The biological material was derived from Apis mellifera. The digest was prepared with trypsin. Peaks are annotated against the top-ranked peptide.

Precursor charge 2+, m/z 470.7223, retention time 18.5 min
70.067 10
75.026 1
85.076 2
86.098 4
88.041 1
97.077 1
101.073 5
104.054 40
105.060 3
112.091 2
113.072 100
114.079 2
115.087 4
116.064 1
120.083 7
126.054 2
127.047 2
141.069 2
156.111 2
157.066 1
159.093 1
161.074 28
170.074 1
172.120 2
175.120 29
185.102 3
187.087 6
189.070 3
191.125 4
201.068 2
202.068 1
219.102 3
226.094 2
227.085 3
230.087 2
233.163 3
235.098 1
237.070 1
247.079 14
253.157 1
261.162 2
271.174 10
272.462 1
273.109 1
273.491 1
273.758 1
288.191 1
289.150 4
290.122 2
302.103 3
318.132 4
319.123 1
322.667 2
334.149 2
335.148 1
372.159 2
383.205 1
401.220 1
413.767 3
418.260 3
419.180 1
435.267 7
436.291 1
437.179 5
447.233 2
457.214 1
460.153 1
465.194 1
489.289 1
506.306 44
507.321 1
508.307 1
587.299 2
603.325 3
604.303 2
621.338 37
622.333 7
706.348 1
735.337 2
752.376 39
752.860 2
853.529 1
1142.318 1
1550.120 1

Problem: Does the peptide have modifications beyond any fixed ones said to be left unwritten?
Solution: Negative.

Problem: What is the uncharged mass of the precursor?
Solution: 939.430 Da, the result of (m/z minus 1.00728) times 2.

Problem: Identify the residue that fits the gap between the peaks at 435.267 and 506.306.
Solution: For a gap of 71.039, the match is alanine (A), with residue mass 71.037.

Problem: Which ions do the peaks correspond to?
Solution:
175.120 y1 +R
435.267 y3 +FI
506.306 y4 +A
621.338 y5 +D
752.376 y6 +M
189.070 b2 +GM
271.174 y2-17
489.289 y4-17
603.325 y5-18
604.303 y5-17
302.103 b3-18
161.074 a2
233.163 internal FI-28
247.079 internal MD
261.162 internal FI
86.098 imm(L/I)
88.041 imm(D)
104.054 imm(M)
120.083 imm(F)
622.333 y5 M+1

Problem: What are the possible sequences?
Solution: GMMDAFIR
Estimated probability: 99%